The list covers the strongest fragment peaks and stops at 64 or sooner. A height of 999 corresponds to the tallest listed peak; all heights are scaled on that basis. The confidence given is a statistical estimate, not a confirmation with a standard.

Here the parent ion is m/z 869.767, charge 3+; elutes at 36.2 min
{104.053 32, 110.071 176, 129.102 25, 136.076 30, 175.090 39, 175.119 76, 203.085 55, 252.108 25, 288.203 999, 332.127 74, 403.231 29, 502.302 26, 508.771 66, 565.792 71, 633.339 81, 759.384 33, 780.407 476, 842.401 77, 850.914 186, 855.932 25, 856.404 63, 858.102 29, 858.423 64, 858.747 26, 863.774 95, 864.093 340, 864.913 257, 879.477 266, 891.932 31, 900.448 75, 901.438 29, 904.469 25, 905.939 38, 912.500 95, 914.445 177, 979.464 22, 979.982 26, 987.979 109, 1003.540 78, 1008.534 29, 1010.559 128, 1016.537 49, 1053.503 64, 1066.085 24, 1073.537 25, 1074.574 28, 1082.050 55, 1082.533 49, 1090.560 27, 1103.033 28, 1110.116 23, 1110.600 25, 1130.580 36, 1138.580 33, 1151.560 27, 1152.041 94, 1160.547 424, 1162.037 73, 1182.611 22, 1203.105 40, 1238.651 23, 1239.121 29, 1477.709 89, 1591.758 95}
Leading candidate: MAELGFRVVSNGTDNHVFMVDLR (prob. 0.99)
Mods: none | Theoretical neutral mass: 2606.2734 Da | Share of listed intensity explained: 77% | Bond coverage: 14 of 22 | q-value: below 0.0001 | Protein match: Serine hydroxymethyltransferase (glyA, B2UM06) | Residues: 445-467 | Neutral mass: 2606.279 Da
Annotation:
ion	m/z
immonium M	104.053
immonium H	110.071
a2	175.090
y1	175.119
b2	203.085
internal-NH	252.108
y2	288.203
b3	332.127
y3	403.231
y4	502.302
y8++	508.771
y9++	565.792
y5	633.339
y6	780.407
b16-NH3++	856.404
parent-NH3+++	864.093
b16++	864.913
y7	879.477
b8	904.469
b17-NH3++	905.939
b17++	914.445
b18-NH3++	979.464
b18++	987.979
b9	1003.540
y8	1016.537
b19++	1053.503
b10-NH3	1073.537
y19++	1082.050
b20++	1103.033
y9	1130.580
y20++	1138.580
b21-NH3++	1152.041
b21++	1160.547
y21++	1203.105
b14	1477.709
b15	1591.758

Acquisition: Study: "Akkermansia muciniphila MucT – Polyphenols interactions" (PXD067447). The sample was taken from Akkermansia muciniphila ATCC BAA-835. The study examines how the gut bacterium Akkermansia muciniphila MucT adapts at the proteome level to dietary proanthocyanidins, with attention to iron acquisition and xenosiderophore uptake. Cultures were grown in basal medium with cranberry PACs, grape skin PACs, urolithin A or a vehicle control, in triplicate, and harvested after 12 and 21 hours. Sample details: strain: MucT (ATCC BAA-835); material: cells; medium: basal medium; treatment: vehicle control; time: 21 h. For digestion, trypsin was used. Acquired on Orbitrap Exploris 480 with HCD.